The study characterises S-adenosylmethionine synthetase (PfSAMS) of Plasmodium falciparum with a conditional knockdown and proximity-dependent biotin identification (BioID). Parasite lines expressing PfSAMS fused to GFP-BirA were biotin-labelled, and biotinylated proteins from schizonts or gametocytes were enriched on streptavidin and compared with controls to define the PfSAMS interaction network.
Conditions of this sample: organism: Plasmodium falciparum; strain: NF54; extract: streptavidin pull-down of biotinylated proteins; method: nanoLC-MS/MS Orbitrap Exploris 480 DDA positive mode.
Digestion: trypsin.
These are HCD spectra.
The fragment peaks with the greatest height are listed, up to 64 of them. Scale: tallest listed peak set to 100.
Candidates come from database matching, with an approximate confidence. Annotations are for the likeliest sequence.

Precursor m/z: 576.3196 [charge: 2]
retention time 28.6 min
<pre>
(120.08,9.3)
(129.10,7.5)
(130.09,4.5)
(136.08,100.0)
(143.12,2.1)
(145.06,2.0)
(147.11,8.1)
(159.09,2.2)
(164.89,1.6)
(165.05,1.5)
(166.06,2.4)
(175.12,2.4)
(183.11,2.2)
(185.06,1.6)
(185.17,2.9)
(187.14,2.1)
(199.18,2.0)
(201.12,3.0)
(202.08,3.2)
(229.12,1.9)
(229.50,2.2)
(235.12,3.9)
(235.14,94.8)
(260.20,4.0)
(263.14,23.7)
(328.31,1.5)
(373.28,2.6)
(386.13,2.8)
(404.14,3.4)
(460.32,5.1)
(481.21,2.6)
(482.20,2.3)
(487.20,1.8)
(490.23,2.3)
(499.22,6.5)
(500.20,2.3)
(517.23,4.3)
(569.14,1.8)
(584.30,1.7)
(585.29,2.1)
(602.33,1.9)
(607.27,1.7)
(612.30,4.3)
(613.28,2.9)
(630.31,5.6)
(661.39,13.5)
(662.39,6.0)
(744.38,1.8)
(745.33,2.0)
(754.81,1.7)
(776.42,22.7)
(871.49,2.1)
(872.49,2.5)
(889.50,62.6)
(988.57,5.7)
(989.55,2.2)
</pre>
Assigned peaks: y1 at 147.11, y2 at 260.20, y3 at 373.28, y4 at 460.32, y6 at 661.39, y7 at 776.42, y8 at 889.50, y9 at 988.57, b2 at 263.14, y1-18 at 129.10, y1-17 at 130.09, y8-18 at 871.49, y8-17 at 872.49, a2 at 235.14, internal-SL-18 at 183.11, internal-SL at 201.12, internal-SN at 202.08, internal-LD at 229.12, internal-DSNS at 404.14, imm. Y at 136.08
Proposed peptide: YVLDSNSLIK (confidence 99%)
Modified residues: none; Elemental formula: C52H86N12O17; Explained intensity: 79%; Residues the ladder does not order: S5-N6